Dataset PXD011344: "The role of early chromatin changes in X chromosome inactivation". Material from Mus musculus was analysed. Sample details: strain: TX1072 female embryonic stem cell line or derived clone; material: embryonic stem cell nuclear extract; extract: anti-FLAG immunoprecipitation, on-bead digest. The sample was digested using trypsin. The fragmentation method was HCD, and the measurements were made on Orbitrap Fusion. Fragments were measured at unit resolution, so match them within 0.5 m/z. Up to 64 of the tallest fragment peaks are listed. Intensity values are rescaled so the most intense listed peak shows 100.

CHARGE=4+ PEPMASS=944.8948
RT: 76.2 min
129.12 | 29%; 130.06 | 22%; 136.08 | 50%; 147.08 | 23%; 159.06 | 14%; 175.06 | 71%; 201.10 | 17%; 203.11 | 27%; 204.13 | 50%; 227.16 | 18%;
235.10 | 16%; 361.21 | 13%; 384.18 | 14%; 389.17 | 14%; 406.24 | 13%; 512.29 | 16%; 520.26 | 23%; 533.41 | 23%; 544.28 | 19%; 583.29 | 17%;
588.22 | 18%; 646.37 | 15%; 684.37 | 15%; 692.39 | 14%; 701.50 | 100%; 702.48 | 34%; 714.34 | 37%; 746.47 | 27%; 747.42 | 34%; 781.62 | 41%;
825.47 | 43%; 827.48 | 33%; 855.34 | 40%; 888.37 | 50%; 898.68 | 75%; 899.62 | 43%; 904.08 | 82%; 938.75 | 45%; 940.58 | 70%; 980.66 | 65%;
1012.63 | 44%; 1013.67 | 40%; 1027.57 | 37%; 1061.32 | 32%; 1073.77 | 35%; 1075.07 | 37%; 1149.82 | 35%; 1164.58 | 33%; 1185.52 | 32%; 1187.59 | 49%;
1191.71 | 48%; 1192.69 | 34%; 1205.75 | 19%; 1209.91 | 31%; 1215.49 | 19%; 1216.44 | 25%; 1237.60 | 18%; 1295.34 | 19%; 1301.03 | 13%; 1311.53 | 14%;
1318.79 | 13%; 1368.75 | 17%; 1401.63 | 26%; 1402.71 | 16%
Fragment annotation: 147.08 y1 | 204.13 y2 | 406.24 y4 | 520.26 y5 | 714.34 y7 | 827.48 y8 | 1012.63 y10 | 588.22 y11^2 | 1401.63 y13 | 701.50 y13^2 | 781.62 y15^2 | 898.68 y17^2 | 825.47 y23^3 | 1295.34 y24^2 | 1368.75 y25^2 | 203.11 b2 | 129.12 y1-H2O | 389.17 y4-NH3 | 175.06 a2 | 692.39 b7-H2O or y13-H2O^2 | 940.58 prec-H2O^4 | 136.08 Y immonium | 1402.71 y13 13C
Best match: MACGAEFSMLM(ox)DCKGNLYSFGCPEYGQLGHNSDGK (prob. 0.60); else MACGAEFSM(ox)LMDCKGNLYSFGCPEYGQLGHNSDGK (prob. 0.35)
These differ only in where the modification sits.
Source protein: Protein RCC2 (Rcc2, Q8BK67)
Protein positions: 257-291
Protein's organism: Mus musculus